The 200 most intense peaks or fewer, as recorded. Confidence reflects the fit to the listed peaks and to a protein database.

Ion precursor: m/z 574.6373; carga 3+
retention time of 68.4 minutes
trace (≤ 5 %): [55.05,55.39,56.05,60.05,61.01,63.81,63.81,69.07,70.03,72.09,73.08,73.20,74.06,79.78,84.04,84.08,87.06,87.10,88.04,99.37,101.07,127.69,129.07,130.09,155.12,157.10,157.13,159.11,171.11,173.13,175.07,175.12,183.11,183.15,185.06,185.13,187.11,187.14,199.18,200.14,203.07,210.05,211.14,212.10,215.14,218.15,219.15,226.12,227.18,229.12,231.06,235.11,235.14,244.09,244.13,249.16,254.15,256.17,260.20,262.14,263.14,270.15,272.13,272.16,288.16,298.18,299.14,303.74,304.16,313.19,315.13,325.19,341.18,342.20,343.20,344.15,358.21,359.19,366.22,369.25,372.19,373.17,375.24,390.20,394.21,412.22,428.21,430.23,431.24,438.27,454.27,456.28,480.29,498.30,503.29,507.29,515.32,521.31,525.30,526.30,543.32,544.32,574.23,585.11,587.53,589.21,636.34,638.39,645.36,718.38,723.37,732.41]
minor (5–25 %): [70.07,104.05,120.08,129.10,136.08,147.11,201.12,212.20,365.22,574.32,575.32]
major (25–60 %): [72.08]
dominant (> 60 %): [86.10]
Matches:
1. LSSLAALLDDSDGVFAK 98%
Modified residues: none; Molecular formula: C76H124N18O27; Calculated monoisotopic mass: 1720.8883 Da; Explained intensity: 59%; Backbone bonds with an ion: 9 of 16; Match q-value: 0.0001; Measured neutral mass: 1720.890 Da
Peak annotations: 60.05: imm(S); 72.08: imm(V); 73.08: imm(V)+i; 74.06: y(1)²⁺; 84.08: imm(K-NH3); 86.10: imm(L/I); 87.10: imm(L/I)+i; 88.04: imm(D); 120.08: imm(F); 129.10: y(1)-H2O; 130.09: y(1)-NH3; 147.11: y(1); 157.10: int(GV); 157.13: int(LA-CO); 173.13: a(2); 175.07: int(SS); 183.11: y(3)²⁺; 185.06: int(DS-H2O); 185.13: int(LA); 199.18: int(LL-CO); 201.12: b(2); 203.07: int(DS); 218.15: y(2); 219.15: y(2)+i; 227.18: int(LL); 229.12: int(LD); 231.06: int(DD); 254.15: int(SLA-H2O); 256.17: int(LAA); 270.15: b(3)-H2O; 272.13: int(DGV); 272.16: int(SLA); 288.16: b(3); 304.16: int(GVF); 342.20: int(LLD); 344.15: int(LDD); 359.19: int(SSLA); 365.22: y(3); 366.22: y(3)+i; 369.25: int(LAAL); 454.27: b(5)-H2O; 515.32: a(6); 521.31: y(5); 525.30: b(6)-H2O; 526.30: b(6)-H2O+i; 543.32: b(6); 544.32: b(6)+i; 636.34: y(6); 638.39: b(7)-H2O; 723.37: y(7)

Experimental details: The material is from Fructobacillus tropaeoli. Sample details: strain: CRL 2034; material: cell-free extract; medium: MRSf; time: 24 h growth; extract: size-exclusion chromatography selenium peak fraction, trypsin digest. For digestion, trypsin was used. Fragmentation by HCD; spectra measured on Q Exactive HF.